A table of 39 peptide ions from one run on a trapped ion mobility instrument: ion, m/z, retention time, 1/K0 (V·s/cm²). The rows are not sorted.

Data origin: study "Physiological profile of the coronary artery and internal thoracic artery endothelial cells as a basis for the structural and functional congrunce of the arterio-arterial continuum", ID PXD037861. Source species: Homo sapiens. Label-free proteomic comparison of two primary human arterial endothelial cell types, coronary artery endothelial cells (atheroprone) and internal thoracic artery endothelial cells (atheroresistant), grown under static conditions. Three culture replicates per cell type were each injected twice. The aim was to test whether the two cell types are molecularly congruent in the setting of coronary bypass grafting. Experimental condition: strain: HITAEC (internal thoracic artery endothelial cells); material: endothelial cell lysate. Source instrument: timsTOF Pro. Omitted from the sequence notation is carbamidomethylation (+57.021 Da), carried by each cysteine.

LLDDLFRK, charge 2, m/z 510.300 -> 1/K0 0.872, RT 25.0 min
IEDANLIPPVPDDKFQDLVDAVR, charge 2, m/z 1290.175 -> 1/K0 1.275, RT 38.7 min
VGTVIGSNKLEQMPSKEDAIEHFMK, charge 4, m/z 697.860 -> 1/K0 0.968, RT 26.3 min
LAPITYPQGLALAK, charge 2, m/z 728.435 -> 1/K0 1.095, RT 29.8 min
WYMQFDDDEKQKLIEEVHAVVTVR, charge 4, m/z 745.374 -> 1/K0 0.975, RT 38.8 min
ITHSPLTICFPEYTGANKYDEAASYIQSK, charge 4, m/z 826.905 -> 1/K0 1.065, RT 31.6 min
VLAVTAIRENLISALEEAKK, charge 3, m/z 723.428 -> 1/K0 1.014, RT 38.4 min
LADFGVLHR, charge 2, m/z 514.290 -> 1/K0 0.891, RT 20.0 min
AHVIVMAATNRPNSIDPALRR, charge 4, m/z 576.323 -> 1/K0 0.888, RT 18.3 min
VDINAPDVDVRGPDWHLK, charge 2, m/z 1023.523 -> 1/K0 1.200, RT 26.4 min
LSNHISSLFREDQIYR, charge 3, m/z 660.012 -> 1/K0 0.894, RT 24.4 min
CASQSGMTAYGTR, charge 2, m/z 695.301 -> 1/K0 0.991, RT 10.5 min
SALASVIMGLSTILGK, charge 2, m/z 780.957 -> 1/K0 1.150, RT 47.3 min
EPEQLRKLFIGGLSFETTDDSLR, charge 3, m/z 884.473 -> 1/K0 1.134, RT 36.4 min
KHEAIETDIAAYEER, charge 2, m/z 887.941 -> 1/K0 1.109, RT 18.1 min
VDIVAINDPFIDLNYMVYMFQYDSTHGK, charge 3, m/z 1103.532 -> 1/K0 1.225, RT 47.2 min
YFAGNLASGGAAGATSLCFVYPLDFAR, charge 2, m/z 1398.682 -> 1/K0 1.275, RT 42.8 min
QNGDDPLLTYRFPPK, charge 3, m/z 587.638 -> 1/K0 0.899, RT 27.3 min
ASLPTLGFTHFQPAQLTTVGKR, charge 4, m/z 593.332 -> 1/K0 0.912, RT 31.9 min
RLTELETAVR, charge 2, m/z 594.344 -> 1/K0 0.931, RT 14.9 min
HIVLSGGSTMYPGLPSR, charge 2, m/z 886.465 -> 1/K0 1.120, RT 23.7 min
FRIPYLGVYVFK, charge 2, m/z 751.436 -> 1/K0 1.072, RT 38.6 min
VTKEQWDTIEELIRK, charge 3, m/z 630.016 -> 1/K0 0.896, RT 31.9 min
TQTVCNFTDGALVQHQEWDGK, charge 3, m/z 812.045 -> 1/K0 1.064, RT 25.2 min
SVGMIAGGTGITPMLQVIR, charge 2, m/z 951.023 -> 1/K0 1.166, RT 37.6 min
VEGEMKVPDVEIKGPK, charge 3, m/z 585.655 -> 1/K0 0.896, RT 19.9 min
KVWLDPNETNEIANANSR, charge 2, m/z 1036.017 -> 1/K0 1.180, RT 22.0 min
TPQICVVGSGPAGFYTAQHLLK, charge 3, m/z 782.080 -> 1/K0 1.101, RT 32.3 min
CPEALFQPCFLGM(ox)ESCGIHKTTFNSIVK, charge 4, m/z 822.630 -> 1/K0 1.042, RT 34.0 min
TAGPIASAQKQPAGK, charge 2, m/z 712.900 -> 1/K0 1.030, RT 8.4 min
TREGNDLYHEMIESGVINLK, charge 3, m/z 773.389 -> 1/K0 0.971, RT 31.7 min
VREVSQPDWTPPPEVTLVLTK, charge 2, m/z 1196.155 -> 1/K0 1.271, RT 34.5 min
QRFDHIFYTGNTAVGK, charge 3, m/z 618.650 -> 1/K0 0.856, RT 20.5 min
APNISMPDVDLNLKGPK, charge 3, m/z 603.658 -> 1/K0 0.908, RT 28.5 min
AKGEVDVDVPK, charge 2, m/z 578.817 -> 1/K0 0.943, RT 11.8 min
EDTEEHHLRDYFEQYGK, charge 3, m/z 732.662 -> 1/K0 0.919, RT 21.9 min
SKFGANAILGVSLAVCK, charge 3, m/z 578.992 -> 1/K0 0.906, RT 30.4 min
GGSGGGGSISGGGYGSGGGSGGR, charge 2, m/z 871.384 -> 1/K0 1.036, RT 8.9 min
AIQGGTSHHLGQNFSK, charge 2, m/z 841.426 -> 1/K0 1.134, RT 9.7 min